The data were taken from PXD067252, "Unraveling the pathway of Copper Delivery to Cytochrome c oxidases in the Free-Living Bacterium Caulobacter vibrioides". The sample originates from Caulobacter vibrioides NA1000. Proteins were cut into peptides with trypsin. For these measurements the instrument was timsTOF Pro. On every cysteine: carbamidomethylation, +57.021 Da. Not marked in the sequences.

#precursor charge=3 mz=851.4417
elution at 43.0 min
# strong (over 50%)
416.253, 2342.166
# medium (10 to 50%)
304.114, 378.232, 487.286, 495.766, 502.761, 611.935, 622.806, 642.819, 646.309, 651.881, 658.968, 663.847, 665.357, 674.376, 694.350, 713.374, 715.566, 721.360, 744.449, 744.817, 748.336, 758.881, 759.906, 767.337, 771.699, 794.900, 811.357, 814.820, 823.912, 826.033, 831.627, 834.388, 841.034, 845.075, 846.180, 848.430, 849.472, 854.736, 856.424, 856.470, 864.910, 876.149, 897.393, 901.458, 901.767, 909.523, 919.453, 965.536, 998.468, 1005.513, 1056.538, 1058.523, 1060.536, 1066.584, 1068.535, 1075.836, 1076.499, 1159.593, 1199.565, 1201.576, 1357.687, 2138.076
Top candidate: RTPEGGFALEWLETGGPPAVAPATK (90%)
PTMs: none; Calculated mass: 2551.3071 Da; Bonds covered: 7 of 24; Source protein: histidine kinase (CCNA_03675, A0A0H3CCT3); Taxon: Caulobacter vibrioides; Observed mass: 2551.303 Da
Peak identities:
- y4, 416.25
- y5, 487.29
- y11, 965.54
- y12, 1066.58
- b10, 1058.52
- b11^2+, 622.81
- b12, 1357.69
- b21-NH3^2+, 1060.54